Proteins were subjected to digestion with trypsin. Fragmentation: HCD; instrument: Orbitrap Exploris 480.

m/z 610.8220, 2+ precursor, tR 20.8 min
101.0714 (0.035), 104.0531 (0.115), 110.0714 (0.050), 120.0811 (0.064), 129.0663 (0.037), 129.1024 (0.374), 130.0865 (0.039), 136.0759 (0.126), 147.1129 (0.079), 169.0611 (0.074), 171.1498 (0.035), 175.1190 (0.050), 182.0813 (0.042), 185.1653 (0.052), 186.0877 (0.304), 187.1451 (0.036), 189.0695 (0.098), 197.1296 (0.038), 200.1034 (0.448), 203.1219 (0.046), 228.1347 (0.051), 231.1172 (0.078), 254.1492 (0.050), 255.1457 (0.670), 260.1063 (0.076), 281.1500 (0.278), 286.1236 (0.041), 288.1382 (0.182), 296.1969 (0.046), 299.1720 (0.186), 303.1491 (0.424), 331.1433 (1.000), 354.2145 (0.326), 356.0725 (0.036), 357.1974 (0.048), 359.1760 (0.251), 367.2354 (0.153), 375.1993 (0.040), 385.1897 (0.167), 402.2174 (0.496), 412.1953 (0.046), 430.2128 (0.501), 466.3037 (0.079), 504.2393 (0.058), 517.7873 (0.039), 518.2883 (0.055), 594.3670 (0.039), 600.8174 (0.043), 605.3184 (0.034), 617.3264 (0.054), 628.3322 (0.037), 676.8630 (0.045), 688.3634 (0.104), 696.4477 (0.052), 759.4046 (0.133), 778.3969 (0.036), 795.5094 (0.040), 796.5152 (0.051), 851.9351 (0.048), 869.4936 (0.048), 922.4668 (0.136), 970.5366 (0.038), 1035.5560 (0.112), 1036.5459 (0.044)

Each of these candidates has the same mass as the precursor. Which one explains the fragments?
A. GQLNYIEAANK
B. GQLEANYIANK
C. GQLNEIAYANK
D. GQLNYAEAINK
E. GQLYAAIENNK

Candidate E. Number of matched b and y ions: 5 for A, 5 for B, 5 for C, 5 for D and 10 for E.

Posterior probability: 99%
Ion assignments:
  101.0714 immonium Q
  129.1024 y1-H2O
  130.0865 y1-NH3
  136.0759 immonium Y
  147.1129 y1
  169.0611 b2-NH3
  186.0877 b2
  299.1720 b3
  375.1993 y3
  504.2393 y4
  617.3264 y5
  688.3634 y6
  759.4046 y7
  922.4668 y8
  1035.5560 y9